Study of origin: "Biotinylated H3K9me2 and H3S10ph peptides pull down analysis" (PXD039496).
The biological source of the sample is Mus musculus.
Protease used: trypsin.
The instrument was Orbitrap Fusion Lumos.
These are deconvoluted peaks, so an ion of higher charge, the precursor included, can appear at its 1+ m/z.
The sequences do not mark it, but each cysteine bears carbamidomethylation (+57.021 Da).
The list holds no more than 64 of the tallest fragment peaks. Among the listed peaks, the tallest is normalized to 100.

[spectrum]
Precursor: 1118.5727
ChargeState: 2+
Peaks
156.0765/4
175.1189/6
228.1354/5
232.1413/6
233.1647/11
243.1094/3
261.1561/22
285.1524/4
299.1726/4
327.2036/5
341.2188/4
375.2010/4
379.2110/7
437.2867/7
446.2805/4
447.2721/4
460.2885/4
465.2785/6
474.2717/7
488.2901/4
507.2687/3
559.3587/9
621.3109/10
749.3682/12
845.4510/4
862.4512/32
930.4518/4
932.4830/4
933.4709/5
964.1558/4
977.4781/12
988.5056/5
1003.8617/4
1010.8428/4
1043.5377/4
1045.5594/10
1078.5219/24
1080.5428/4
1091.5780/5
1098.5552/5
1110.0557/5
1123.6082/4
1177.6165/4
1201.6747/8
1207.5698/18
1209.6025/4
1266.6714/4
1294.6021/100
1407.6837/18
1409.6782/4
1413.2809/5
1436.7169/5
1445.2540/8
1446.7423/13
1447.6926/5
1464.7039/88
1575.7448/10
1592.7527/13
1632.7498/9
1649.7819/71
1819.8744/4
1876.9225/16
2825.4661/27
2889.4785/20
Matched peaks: 175.1189 y1 +R | 232.1413 y2 +G | 379.2110 y3 +F | 507.2687 y4 +Q | 621.3109 y5 +N | 749.3682 y6 +Q | 862.4512 y7 +L | 977.4781 y8 +D | 1078.5219 y9 +T | 1207.5698 y10 +E | 1294.6021 y11 +S | 1407.6837 y12 +I | 1464.7039 y13 +G | 1592.7527 y14 +Q | 1649.7819 y15 +G | 1819.8744 y17 +GL | 1876.9225 y18 +G | 988.5056 y19²⁺ +V | 261.1561 b2 +LF | 474.2717 b5 +VGG | 1447.6926 y13-NH3 | 1575.7448 y14-NH3 | 1632.7498 y15-NH3 | 930.4518 y18-NH3²⁺ | 233.1647 a2 | 1110.0557 parent-NH3²⁺ | 228.1354 internal GGL | 243.1094 internal QN | 299.1726 internal LGQ | 327.2036 internal VGGL
Match: LFVGGLGQGISETDLQNQFGR (99%)
Mods: none
Monoisotopic mass: 2235.1284 Da
Error: +1.1 ppm
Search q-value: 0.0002
Protein's organism: Mus musculus
Residues the ladder does not order: L1-F2